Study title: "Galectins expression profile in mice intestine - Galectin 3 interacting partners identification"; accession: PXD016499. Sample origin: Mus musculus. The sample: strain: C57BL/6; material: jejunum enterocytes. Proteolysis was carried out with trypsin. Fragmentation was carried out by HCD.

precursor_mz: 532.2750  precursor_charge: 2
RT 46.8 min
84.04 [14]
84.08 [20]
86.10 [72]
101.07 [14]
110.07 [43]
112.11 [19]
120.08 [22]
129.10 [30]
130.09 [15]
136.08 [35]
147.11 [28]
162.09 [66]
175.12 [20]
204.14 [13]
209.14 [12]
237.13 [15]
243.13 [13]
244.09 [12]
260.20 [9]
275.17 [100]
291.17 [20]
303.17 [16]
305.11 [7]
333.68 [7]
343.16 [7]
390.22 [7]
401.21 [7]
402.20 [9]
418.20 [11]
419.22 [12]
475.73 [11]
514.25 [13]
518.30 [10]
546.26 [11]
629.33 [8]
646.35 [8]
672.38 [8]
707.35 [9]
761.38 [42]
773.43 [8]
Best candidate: (+26.02)-IYDQVQSGK, 80%; or anything else, 20%
Observed mass: 1062.535 Da
What each peak is:
* 84.04 = Imm-Q-NH3
* 84.08 = Imm-K-NH3
* 86.10 = Imm-L/I
* 101.07 = Imm-Q
* 112.11 = a1
* 129.10 = y1-H2O
* 130.09 = y1-NH3
* 136.08 = Imm-Y
* 147.11 = y1
* 204.14 = y2
* 244.09 = DQ internal
* 275.17 = a2
* 291.17 = y3
* 303.17 = b2
* 343.16 = DQV internal
* 401.21 = y4-H2O
* 402.20 = y4-NH3
* 418.20 = b3
* 419.22 = y4
* 546.26 = b4
* 629.33 = y6-NH3
* 646.35 = y6
* 761.38 = y7